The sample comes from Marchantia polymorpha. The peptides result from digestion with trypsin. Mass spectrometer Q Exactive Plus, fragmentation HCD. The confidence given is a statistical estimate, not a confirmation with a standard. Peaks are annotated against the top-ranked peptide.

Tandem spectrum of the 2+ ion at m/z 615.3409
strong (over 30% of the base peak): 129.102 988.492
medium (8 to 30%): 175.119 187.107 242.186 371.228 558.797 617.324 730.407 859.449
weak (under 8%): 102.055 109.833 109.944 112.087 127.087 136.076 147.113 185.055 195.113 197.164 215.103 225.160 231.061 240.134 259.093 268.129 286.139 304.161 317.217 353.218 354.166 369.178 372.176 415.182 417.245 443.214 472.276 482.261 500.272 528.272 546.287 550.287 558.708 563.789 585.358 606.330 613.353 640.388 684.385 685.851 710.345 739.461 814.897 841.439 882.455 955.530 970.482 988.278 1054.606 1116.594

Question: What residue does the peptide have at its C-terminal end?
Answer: Arginine, R.

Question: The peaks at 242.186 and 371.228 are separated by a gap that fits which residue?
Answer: The interval measures 129.042 and matches glutamate (E), residue mass 129.043.

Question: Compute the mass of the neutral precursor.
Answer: Take the m/z, subtract 1.00728, multiply what remains by 2, and you get 1228.667 Da.

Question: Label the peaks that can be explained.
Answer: 988.49 [y8], 558.80 [y9++], 859.45 [y7], 617.32 [y5], 242.19 [b2], 730.41 [y6], 175.12 [y1], 371.23 [b3], 970.48 [y8-H2O], 546.29 [y4], 417.25 [y3], 550.29 [y9-NH3++], 500.27 [b4], 606.33 [p-H2O++], 353.22 [b3-H2O], 225.16 [b2-NH3], 259.09 [int(EE)], 613.35 [b5], 528.27 [y4-H2O], 585.36 [a5], 102.06 [E immonium], 1116.59 [y9], 304.16 [y2], 112.09 [R-NH3 immonium], 482.26 [b4-H2O], 841.44 [y7-H2O], 354.17 [int(EEI-H2O)], 372.18 [int(EEI)], 443.21 [int(EEIA)], 472.28 [a4], 684.39 [b6]

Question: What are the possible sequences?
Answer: LKEEIAEIER (very strong, 99%)

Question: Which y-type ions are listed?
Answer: y1, y2, y3, y4, y5, y6, y7, y8 and y9.

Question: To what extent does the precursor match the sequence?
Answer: Theoretical m/z = 615.3404, thus error = +0.8 ppm.

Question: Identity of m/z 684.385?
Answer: Assignment for m/z 684.385: b6, i.e. the first 6 residues (LKEEIA), charge 1+.